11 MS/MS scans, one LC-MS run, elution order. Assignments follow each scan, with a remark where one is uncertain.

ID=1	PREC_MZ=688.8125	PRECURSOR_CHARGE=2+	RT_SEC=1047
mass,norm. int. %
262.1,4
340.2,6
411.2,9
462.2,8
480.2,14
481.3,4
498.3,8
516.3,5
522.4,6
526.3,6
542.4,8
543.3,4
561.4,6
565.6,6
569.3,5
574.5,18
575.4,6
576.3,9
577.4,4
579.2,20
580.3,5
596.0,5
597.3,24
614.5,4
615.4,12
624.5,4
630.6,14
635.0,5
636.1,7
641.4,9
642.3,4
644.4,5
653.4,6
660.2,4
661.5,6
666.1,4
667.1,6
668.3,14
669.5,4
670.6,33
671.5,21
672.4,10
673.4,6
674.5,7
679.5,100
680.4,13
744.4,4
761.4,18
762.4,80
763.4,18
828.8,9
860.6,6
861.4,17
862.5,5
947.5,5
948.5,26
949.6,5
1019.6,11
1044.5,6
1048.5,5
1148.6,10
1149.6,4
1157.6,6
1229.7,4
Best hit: Q(+0.98)VEASVANN(+0.98)EADK
Confidence in the match: possible
Close rivals: Q(+0.98)VEASVAN(+0.98)NEADK (possible)
The fragments leave the site open.
Source protein: Small ribosomal subunit protein bS20 (rpsT, P21477); Protein's organism: Bacillus subtilis
Fragment assignments (first sequence): 262.1 -> y2, 462.2 -> y4, 762.4 -> y7, 861.4 -> y8, 948.5 -> y9, 1019.6 -> y10, 1148.6 -> y11, 624.5 -> y12++, 516.3 -> b5, 615.4 -> b6, 1044.5 -> b10, 744.4 -> y7-H2O, 340.2 -> b3-H2O, 411.2 -> b4-H2O, 498.3 -> b5-H2O, 597.3 -> b6-H2O, 668.3 -> b7-H2O, 679.5 -> parent-H2O++, 763.4 -> y7 isotope, 862.5 -> y8 isotope, 949.6 -> y9 isotope, 1149.6 -> y11 isotope

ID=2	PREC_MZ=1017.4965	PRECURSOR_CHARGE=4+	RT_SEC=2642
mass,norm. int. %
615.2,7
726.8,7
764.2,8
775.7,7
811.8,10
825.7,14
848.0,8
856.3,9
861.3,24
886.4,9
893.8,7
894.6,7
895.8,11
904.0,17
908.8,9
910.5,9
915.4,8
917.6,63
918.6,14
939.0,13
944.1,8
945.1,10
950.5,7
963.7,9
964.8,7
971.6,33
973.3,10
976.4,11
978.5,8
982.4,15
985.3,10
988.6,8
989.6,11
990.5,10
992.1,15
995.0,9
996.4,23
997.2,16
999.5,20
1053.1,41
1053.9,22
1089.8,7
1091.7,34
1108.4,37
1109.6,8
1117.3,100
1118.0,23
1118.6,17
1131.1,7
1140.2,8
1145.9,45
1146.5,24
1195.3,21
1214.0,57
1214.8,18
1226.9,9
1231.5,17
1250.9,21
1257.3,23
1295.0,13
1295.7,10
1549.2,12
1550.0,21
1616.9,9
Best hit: LAN(+0.98)EGFYDGLTFHRVIPGFVSQGGC(+57.02)PHGTGTGGPGYTIK isolated at M+1
Confidence in the match: likely
Close rivals: LANEGFYDGLTFHRVIPGFVSQ(+0.98)GGC(+57.02)PHGTGTGGPGYTIK isolated at M+1 (unlikely)
Source protein: Peptidyl-prolyl cis-trans isomerase B (ppiB, P35137); Protein's organism: Bacillus subtilis
Fragment assignments (first sequence): 950.5 -> y10, 1108.4 -> y12, 1616.9 -> y17, 1295.0 -> y37+++, 995.0 -> b18++, 1118.0 -> b20++, 615.2 -> b6-H2O, 1550.0 -> y30++ or b29-H2O++, 1109.6 -> y12 isotope

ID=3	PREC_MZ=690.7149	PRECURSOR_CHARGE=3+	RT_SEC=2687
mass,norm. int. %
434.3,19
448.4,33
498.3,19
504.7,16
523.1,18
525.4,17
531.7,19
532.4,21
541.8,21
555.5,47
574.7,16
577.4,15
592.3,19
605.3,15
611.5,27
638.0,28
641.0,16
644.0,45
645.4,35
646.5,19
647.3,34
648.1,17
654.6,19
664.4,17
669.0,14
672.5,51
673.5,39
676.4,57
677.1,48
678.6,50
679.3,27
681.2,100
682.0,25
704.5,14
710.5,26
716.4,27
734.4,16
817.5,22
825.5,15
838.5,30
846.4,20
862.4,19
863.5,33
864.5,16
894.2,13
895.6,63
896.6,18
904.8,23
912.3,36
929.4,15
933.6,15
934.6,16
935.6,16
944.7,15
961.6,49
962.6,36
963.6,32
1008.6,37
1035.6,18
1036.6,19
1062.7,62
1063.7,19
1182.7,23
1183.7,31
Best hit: (+26.02)-DTRVIVQGITGSTALFHTK
Confidence in the match: likely
Fragment assignments: 645.4 -> y5, 716.4 -> y6, 817.5 -> y7, 961.6 -> y9, 1062.7 -> y10, 681.2 -> y13++, 644.0 -> y18+++, 498.3 -> b4, 611.5 -> b5, 710.5 -> b6, 838.5 -> b7, 895.6 -> b8, 448.4 -> b8++, 1008.6 -> b9, 555.5 -> b10++, 912.3 -> b17++, 669.0 -> b13-H2O++, 704.5 -> b14-H2O++, 646.5 -> y5 isotope, 896.6 -> b8 isotope, 1063.7 -> y10 isotope

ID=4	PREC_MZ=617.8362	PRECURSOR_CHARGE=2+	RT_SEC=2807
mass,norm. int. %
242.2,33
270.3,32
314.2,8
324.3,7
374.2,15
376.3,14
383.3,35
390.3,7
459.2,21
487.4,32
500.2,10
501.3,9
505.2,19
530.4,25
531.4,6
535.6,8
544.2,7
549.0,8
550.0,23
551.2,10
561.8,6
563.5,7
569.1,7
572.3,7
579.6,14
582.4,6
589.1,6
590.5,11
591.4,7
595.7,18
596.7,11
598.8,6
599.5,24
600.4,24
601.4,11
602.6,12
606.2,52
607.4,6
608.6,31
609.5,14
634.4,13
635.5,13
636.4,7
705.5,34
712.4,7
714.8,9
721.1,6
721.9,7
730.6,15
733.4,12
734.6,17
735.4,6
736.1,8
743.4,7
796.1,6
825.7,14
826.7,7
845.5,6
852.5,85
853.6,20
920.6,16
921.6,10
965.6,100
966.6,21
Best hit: (+57.02)-VLLFVTDNEK
Confidence in the match: likely
Fragment assignments: 390.3 -> y3, 505.2 -> y4, 606.2 -> y5, 705.5 -> y6, 852.5 -> y7, 965.6 -> y8, 270.3 -> b2, 383.3 -> b3, 530.4 -> b4, 730.6 -> b6, 845.5 -> b7, 712.4 -> b6-H2O, 242.2 -> a2, 608.6 -> parent-H2O++, 531.4 -> b4 isotope, 607.4 -> y5 isotope, 853.6 -> y7 isotope, 966.6 -> y8 isotope

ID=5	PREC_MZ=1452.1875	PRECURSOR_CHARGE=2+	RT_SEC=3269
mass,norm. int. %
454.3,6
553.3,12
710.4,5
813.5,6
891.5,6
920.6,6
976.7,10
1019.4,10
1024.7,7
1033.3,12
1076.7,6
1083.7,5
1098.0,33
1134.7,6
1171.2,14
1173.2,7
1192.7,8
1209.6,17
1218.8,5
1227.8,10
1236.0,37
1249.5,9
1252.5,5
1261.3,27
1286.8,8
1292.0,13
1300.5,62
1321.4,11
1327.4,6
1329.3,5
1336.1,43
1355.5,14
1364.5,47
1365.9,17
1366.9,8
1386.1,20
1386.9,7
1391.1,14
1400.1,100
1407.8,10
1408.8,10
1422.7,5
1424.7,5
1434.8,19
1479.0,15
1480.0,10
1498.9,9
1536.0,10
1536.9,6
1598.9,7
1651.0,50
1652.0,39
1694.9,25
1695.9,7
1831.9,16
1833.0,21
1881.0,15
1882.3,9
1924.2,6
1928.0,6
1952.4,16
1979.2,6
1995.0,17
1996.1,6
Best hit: (+26.02)-IQDAVLNEYHRLGDTEALEFEEAGAS
Confidence in the match: probable
Matched intensity: 75%; Backbone bonds with an ion: 20 of 25; Source protein: Putative septation protein SpoVG (spoVG, P28015); Protein's organism: Bacillus subtilis
Fragment assignments: 710.4 -> y7, 1694.9 -> y16, 1831.9 -> y17, 1995.0 -> y18, 1261.3 -> y23++, 454.3 -> b4, 553.3 -> b5, 1209.6 -> b10, 1365.9 -> b11, 1479.0 -> b12, 1536.0 -> b13, 1651.0 -> b14, 1881.0 -> b16, 976.7 -> b17++, 1033.3 -> b18++, 1098.0 -> b19++, 1171.2 -> b20++, 1236.0 -> b21++, 1300.5 -> b22++, 1336.1 -> b23++, 1364.5 -> b24++, 1400.1 -> b25++, 1134.7 -> y11-H2O, 1407.8 -> y14-H2O, 1252.5 -> y23-H2O++, 891.5 -> b8-H2O, 1192.7 -> b10-NH3, 1924.2 -> a17, 1366.9 -> b11 isotope, 1408.8 -> y14-H2O isotope, 1480.0 -> b12 isotope, 1536.9 -> b13 isotope, 1652.0 -> b14 isotope, 1695.9 -> y16 isotope, 1833.0 -> y17 isotope, 1996.1 -> y18 isotope

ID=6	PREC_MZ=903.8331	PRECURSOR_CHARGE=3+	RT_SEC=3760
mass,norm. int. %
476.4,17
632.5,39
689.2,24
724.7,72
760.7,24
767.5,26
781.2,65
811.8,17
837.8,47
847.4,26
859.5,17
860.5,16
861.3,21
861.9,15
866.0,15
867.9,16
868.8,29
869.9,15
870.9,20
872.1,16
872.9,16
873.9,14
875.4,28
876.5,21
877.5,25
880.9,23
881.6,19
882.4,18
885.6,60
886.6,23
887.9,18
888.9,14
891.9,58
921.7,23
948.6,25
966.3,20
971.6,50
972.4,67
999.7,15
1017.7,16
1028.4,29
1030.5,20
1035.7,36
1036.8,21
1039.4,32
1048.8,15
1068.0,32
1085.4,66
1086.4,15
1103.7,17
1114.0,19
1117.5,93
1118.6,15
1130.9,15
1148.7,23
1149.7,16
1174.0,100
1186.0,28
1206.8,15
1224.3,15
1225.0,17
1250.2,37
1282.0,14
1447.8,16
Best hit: (+27.99)-SNEVPRVLNGLGIAIISTSQGVLTDK
Confidence in the match: possible
Close rivals: S(+27.99)NEVPRVLNGLGIAIISTSQGVLTDK (unlikely)
The fragments leave the site open.
Fragment assignments (first sequence): 476.4 -> y4, 632.5 -> y6, 760.7 -> y7, 847.4 -> y8, 948.6 -> y9, 1035.7 -> y10, 1148.7 -> y11, 724.7 -> b14++, 881.6 -> b17++, 1039.4 -> b20++, 1068.0 -> b21++, 1117.5 -> b22++, 1174.0 -> b23++, 1225.0 -> b24++, 1036.8 -> y10 isotope, 1149.7 -> y11 isotope

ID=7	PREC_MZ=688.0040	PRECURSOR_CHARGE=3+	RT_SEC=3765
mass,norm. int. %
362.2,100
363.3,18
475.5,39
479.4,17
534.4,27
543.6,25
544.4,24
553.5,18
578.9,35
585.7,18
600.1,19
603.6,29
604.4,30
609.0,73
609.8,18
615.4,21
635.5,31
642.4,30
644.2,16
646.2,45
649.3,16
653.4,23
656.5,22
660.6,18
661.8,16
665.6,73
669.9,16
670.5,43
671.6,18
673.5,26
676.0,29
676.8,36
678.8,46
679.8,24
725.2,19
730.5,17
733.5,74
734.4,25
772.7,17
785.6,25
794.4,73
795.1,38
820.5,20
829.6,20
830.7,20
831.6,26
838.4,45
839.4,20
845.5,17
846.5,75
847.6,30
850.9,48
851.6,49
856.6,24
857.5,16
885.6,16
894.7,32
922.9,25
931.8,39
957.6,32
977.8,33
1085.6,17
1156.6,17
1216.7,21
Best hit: (+26.02)-SSPNTETLTQMIEEISQK
Confidence in the match: possible
Fragment assignments: 362.2 -> y3, 475.5 -> y4, 604.4 -> y5, 733.5 -> y6, 846.5 -> y7, 977.8 -> y8, 553.5 -> y9++, 660.6 -> y11++, 931.8 -> y16++, 642.4 -> b6, 856.6 -> b8, 957.6 -> b9, 479.4 -> b9++, 1085.6 -> b10, 543.6 -> b10++, 1216.7 -> b11, 609.0 -> b11++, 665.6 -> b12++, 794.4 -> b14++, 850.9 -> b15++, 894.7 -> b16++, 829.6 -> y7-NH3, 534.4 -> b10-H2O++, 600.1 -> b11-H2O++, 656.5 -> b12-H2O++, 785.6 -> b14-H2O++, 885.6 -> b16-H2O++, 363.3 -> y3 isotope, 734.4 -> y6 isotope, 847.6 -> y7 isotope, 857.5 -> b8 isotope

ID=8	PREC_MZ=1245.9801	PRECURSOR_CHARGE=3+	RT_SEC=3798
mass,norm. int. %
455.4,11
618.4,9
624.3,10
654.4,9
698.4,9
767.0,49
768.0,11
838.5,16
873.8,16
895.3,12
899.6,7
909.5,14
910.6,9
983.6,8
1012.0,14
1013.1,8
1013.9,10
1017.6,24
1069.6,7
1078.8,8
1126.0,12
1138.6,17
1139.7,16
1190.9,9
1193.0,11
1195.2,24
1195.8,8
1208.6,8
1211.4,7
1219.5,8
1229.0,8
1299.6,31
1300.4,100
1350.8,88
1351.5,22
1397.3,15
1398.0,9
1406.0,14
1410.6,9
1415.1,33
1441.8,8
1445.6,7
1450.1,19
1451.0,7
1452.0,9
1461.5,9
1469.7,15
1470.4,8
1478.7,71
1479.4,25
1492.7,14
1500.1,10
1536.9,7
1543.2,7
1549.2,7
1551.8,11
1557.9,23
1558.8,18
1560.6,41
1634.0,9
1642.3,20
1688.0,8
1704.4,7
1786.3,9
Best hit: (+26.02)-VTVEYYGAQTPLNQLSSINVPEARMLVITPYDK
Confidence in the match: possible
Fragment assignments: 767.0 -> y13++, 873.8 -> y15++, 1299.6 -> y23++, 1450.1 -> y26++, 1478.7 -> y27++, 455.4 -> b4, 838.5 -> b7, 909.5 -> b8, 1138.6 -> b10, 1445.6 -> b13-NH3, 910.6 -> b8 isotope, 1139.7 -> b10 isotope

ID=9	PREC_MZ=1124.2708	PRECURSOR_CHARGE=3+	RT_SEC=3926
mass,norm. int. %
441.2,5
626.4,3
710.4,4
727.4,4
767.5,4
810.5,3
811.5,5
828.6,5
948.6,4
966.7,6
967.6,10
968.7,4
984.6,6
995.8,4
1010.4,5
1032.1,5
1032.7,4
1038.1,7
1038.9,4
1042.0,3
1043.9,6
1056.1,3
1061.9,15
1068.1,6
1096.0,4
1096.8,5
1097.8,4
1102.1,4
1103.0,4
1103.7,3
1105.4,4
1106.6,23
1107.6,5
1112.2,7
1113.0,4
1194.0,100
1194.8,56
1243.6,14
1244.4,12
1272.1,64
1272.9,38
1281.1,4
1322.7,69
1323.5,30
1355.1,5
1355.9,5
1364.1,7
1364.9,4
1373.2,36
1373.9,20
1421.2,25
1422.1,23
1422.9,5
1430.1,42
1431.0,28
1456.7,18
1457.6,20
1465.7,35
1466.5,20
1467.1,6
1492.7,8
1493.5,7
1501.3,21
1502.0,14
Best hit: GIAQAANTTGVPVIFGIVTTENIEQ(+0.98)AIERAGTK
Confidence in the match: unlikely
Close rivals: GIAQAANTTGVPVIFGIVTTEN(+0.98)IEQAIERAGTK (unlikely)
The fragments leave the site open.
Fragment assignments (first sequence): 1103.7 -> y10, 1194.0 -> y22++, 1243.6 -> y23++, 1272.1 -> y24++, 1322.7 -> y25++, 1373.2 -> y26++, 1430.1 -> y27++, 1465.7 -> y28++, 1501.3 -> y29++, 441.2 -> b5, 626.4 -> b7, 727.4 -> b8, 984.6 -> b11, 1355.9 -> b27++, 1421.2 -> y27-H2O++, 1456.7 -> y28-H2O++, 710.4 -> b8-NH3, 967.6 -> b11-NH3, 1061.9 -> y31-H2O+++ or y31-NH3+++, 1492.7 -> y29-H2O++ or y29-NH3++, 968.7 -> b11-NH3 isotope

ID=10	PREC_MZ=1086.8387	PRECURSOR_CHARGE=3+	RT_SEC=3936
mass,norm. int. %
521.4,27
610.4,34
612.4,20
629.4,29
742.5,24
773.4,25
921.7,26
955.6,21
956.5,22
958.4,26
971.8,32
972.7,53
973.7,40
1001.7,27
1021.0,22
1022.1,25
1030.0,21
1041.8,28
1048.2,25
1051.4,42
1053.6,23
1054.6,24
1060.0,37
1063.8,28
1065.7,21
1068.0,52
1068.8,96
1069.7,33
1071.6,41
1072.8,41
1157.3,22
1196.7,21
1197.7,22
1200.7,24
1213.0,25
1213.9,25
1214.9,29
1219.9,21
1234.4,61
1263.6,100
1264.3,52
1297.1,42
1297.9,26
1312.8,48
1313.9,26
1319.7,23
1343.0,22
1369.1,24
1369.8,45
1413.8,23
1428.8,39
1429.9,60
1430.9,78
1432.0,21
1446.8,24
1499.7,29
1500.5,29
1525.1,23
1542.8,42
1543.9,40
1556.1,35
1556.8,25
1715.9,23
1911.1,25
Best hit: EIFEGNTPLSENDIGVTEDQ(+0.98)FDDAVNFLK isolated at M+1
Confidence in the match: probable
Matched intensity: 32%; Backbone bonds with an ion: 11 of 28; Source protein: Uncharacterized protein YjcQ (yjcQ, O31639); Protein's organism: Bacillus subtilis
Fragment assignments: 521.4 -> y4, 921.7 -> y8, 1068.8 -> y9, 1197.7 -> y10, 1312.8 -> y11, 1542.8 -> y13, 1021.0 -> y18++, 1234.4 -> y22++, 1001.7 -> b9, 1446.8 -> b13, 1715.9 -> b16, 1319.7 -> b24++, 1369.1 -> b25++, 773.4 -> b7-H2O, 1071.6 -> b10-NH3, 1200.7 -> b11-NH3, 1022.1 -> b19-H2O++, 1069.7 -> y9 isotope, 1313.9 -> y11 isotope, 1543.9 -> y13 isotope

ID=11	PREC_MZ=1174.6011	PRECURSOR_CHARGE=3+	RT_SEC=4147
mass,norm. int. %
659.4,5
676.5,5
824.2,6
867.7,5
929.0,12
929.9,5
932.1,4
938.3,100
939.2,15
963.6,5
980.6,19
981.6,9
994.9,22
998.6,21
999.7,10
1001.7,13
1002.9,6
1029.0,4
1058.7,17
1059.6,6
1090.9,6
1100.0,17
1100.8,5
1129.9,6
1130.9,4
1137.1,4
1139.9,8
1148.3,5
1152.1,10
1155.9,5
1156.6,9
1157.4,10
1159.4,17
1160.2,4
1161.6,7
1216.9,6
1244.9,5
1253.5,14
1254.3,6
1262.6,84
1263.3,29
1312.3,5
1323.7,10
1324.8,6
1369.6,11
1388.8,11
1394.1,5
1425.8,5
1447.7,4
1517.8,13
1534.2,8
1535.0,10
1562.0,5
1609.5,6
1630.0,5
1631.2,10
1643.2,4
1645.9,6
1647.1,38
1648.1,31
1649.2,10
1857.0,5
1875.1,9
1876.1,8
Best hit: ITVSN(+0.98)GVLNVPN(+0.98)NPIIPFIEGDGTGPDIWNAASK
Confidence in the match: possible
Close rivals: ITVSN(+0.98)GVLNVPNN(+0.98)PIIPFIEGDGTGPDIWNAASK (unlikely); ITVSNGVLN(+0.98)VPN(+0.98)NPIIPFIEGDGTGPDIWNAASK (unlikely)
The fragments leave the site open.
Fragment assignments (first sequence): 676.5 -> y6, 1001.7 -> y9, 1058.7 -> y10, 1216.9 -> y12, 1388.8 -> y14, 1517.8 -> y15, 1875.1 -> y18, 938.3 -> y18++, 994.9 -> y19++, 1100.0 -> y21++, 1156.6 -> y22++, 1262.6 -> y24++, 1312.3 -> y25++, 1369.6 -> y26++, 1425.8 -> y27++, 998.6 -> b10, 1535.0 -> b15, 1609.5 -> b31++, 1857.0 -> y18-H2O, 980.6 -> b10-H2O, 1630.0 -> b16-H2O, 1631.2 -> y16 or b16-NH3, 981.6 -> b10-H2O isotope, 999.7 -> b10 isotope, 1059.6 -> y10 isotope, 1876.1 -> y18 isotope

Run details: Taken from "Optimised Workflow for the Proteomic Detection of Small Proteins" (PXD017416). organism=Bacillus subtilis subsp. subtilis str. 168. It compares small protein enrichment on small-pore solid phase material, alternative proteases to trypsin (Lys-C, Arg-C, chymotrypsin) and a proteogenomic search database, and applies the protocol to cells grown under 14 conditions. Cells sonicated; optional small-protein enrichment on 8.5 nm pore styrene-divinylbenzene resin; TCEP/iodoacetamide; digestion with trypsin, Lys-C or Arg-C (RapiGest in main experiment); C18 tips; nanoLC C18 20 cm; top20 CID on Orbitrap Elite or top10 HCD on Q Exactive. The digesting enzyme was trypsin. Method used for fragmentation: CID. Fragment tolerance: 0.5 m/z.